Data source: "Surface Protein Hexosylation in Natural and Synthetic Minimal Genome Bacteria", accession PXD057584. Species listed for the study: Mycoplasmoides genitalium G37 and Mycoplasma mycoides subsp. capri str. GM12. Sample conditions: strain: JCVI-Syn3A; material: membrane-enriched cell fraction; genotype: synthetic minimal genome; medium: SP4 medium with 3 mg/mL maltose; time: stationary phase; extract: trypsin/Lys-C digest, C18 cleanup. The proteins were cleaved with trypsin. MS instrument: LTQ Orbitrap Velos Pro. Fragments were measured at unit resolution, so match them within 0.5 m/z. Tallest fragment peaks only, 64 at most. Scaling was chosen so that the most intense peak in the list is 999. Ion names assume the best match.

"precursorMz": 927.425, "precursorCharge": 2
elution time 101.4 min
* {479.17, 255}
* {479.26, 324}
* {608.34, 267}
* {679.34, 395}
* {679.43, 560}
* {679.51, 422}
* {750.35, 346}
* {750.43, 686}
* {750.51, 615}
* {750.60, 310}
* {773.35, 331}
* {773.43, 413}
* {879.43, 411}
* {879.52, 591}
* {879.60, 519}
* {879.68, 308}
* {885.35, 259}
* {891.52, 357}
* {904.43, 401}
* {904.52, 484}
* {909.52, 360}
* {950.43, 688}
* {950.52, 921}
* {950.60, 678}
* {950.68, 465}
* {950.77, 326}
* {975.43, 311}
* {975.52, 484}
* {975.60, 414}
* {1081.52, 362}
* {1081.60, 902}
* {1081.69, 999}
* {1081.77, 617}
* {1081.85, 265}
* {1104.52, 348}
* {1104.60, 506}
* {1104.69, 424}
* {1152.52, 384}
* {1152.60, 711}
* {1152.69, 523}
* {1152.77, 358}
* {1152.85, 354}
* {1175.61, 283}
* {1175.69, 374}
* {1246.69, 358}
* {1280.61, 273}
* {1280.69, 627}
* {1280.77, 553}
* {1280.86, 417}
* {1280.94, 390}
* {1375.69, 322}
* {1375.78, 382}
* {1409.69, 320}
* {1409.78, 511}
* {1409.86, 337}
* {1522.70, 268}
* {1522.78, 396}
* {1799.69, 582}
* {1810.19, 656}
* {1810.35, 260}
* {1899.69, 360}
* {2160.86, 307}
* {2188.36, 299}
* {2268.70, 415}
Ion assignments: {"479.26": "y4", "608.34": "y5", "679.43": "y6", "750.43": "y7", "773.43": "b7", "879.52": "y8", "904.52": "b8", "950.52": "y9", "975.52": "b9", "1081.69": "y10", "1104.60": "b10", "1152.60": "y11", "1175.69": "b11", "1246.69": "b12", "1280.69": "y12", "1375.78": "b13", "1409.78": "y13", "1522.70": "b14"}
Suggested sequence: MAELEQAMAQ[Deamidated]AAEFANK - 99%
Calculated mass: 1852.8335 Da
Bonds covered: 11 of 16
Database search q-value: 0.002
Neutral mass: 1852.835 Da